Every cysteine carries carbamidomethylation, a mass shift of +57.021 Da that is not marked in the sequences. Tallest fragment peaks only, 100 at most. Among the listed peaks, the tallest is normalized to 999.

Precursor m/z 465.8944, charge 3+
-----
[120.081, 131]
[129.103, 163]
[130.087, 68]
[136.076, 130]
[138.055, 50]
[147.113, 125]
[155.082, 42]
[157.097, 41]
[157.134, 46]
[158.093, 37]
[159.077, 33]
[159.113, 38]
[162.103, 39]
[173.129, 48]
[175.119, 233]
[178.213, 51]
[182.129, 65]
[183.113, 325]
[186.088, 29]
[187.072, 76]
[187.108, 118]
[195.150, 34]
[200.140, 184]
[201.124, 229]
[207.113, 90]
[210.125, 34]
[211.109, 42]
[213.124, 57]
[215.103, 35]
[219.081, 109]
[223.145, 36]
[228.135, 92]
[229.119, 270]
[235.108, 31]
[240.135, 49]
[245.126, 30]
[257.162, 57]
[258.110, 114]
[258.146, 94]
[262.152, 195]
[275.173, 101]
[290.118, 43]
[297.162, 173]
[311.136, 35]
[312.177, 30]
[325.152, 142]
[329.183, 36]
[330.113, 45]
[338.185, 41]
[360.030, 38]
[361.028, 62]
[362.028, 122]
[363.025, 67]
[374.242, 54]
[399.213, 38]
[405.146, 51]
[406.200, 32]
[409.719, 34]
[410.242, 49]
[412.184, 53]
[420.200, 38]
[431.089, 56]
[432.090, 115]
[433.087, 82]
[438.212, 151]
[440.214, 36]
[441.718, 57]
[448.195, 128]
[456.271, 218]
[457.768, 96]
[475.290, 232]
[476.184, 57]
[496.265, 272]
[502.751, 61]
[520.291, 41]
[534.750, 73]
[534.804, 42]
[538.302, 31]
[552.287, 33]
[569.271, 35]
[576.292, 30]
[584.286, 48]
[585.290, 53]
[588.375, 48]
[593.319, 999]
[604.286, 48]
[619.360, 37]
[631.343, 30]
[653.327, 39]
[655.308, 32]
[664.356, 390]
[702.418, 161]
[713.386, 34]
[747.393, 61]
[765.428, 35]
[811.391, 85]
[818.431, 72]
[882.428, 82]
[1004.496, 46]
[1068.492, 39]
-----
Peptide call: LDVGEAM(ox)APPSHR
Posterior probability: 99%
Modified residues: oxidation on M7 | Calculated mass: 1394.6612 Da | Precursor error: +0.1 ppm | Matched intensity: 41% | Backbone bonds with an ion: 10 of 12 | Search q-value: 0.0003 | Order taken from the database: L1-D2, G4-E5
Identified fragments:
158.09,y1-NH3
175.12,y1
201.12,a2
211.11,b2-H2O
229.12,b2
258.11,GEA internal
290.12,AM(ox)A internal
297.16,y5++
312.18,y2
399.21,y3
405.15,GEAM(ox) internal
406.20,y7++
409.72,y8-CH4SO++
441.72,y8++
496.27,y4
502.75,y10-CH4SO++
534.75,y10++
552.29,y11-CH4SO++
576.29,y5-NH3
584.29,y11++
585.29,b6
593.32,y5
664.36,y6
747.39,y7-CH4SO
811.39,y7
818.43,y8-CH4SO
882.43,y8
1004.50,y10-CH4SO
1068.49,y10

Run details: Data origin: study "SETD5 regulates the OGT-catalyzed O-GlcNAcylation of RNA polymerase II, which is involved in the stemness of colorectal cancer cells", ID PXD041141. Sample species: Homo sapiens. Sample conditions: strain: HEK293T; material: cells, anti-FLAG immunoprecipitate (SETD5 gel band); genotype: Flag-SETD5 and OGT overexpression; treatment: Thiamet-G (OGA inhibitor); extract: anti-FLAG immunoprecipitation, in-gel tryptic digest. The protease used was trypsin. These are HCD spectra acquired on Orbitrap Fusion Lumos.